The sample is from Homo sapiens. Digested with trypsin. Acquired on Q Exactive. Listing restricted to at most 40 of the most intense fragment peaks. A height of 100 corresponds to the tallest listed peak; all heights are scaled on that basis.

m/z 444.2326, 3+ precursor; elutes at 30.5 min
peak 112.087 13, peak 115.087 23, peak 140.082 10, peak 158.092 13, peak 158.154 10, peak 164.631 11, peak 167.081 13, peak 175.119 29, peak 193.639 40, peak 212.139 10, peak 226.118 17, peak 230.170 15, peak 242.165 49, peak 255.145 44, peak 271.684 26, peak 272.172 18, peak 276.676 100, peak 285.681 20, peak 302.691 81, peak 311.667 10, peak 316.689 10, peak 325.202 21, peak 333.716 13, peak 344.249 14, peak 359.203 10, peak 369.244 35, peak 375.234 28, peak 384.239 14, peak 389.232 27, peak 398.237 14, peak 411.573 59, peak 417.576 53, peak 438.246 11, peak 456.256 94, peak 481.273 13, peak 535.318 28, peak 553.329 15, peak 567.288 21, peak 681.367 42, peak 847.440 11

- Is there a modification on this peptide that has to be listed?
  Affirmative: a TMT 6/10/11-plex tag on the N-terminus and phosphorylation on S3.

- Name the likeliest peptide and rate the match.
  (tmt)-RPS(ph)PQPSPR [confident]

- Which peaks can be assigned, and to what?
  175.119 → y1
272.172 → y2
359.203 → y3
456.256 → y4
681.367 → y6
193.639 → b1^2
242.165 → b2^2
158.092 → y1-NH3
255.145 → y2-NH3
438.246 → y4-H2O
567.288 → y5-NH3
847.440 → y8-H3PO4
276.676 → b3-H3PO4^2
325.202 → b4-H3PO4^2
389.232 → b5-H3PO4^2
481.273 → b7-H3PO4^2
411.573 → precursor-H3PO4^3
226.118 → internal-PQ
112.087 → imm. R-NH3
230.170 → intact tag

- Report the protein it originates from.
  Serine/arginine repetitive matrix protein 2 (SRRM2, Q9UQ35), residues 2700 to 2708.

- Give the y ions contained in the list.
  y1, y2, y3, y4 and y6.